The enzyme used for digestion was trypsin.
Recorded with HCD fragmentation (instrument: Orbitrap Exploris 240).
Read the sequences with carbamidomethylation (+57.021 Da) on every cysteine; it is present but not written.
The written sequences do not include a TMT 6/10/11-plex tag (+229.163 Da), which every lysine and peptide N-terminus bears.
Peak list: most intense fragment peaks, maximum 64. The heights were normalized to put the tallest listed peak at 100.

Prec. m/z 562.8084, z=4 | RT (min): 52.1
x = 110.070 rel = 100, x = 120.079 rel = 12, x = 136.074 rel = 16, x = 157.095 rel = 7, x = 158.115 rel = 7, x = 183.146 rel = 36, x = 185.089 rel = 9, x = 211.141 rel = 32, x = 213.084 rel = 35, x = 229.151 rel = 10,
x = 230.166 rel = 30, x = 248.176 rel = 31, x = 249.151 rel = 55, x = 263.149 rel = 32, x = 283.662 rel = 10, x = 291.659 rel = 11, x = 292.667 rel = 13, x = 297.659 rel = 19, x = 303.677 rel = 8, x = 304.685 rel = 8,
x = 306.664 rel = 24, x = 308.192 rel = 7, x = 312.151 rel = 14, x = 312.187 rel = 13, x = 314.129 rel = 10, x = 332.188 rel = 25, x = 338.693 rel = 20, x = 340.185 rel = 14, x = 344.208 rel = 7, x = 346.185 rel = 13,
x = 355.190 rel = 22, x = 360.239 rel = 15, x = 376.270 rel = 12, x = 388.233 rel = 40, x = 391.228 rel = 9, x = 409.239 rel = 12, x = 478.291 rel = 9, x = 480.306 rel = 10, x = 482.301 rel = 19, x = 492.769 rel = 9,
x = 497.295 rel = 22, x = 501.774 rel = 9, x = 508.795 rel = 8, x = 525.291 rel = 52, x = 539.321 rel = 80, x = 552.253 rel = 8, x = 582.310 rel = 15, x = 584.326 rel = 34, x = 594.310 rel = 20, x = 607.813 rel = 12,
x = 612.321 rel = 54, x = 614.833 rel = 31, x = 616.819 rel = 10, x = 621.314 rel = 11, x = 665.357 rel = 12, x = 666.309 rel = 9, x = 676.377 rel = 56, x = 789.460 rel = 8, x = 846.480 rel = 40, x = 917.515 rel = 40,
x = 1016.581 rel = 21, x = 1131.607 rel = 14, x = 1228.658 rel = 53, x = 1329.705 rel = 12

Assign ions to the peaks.
y2 at 229.151, y4 at 482.301, y5 at 539.321, y6 at 676.377, y6^2 at 338.693, y7 at 789.460, y8 at 846.480, y9 at 917.515, y10 at 1016.581, y10^2 at 508.795, y11 at 1131.607, y12 at 1228.658, y12^2 at 614.833, y13 at 1329.705, y13^2 at 665.357, b2 at 388.233, b3 at 525.291, b3^2 at 263.149, b4 at 612.321, b4^2 at 306.664, b5^2 at 355.190, b10^2 at 616.819, y2-H2O at 211.141, b4-H2O at 594.310, b4-H2O^2 at 297.659, b5-H2O^2 at 346.185, b8-H2O^2 at 501.774, b10-H2O^2 at 607.813, a2 at 360.239, a3 at 497.295, a4 at 584.326, SP-CO internal at 157.095, SP internal at 185.089, PD internal at 213.084, PPL internal at 308.192, PDV internal at 312.151, PLT internal at 312.187, TPD internal at 314.129, PPLT internal at 409.239, PPLTPD internal at 621.314, immonium H at 110.070, tag ion at 230.166

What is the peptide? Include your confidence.
GTHSPPLTPDVAGLHGPRPL
Confidence: 0.99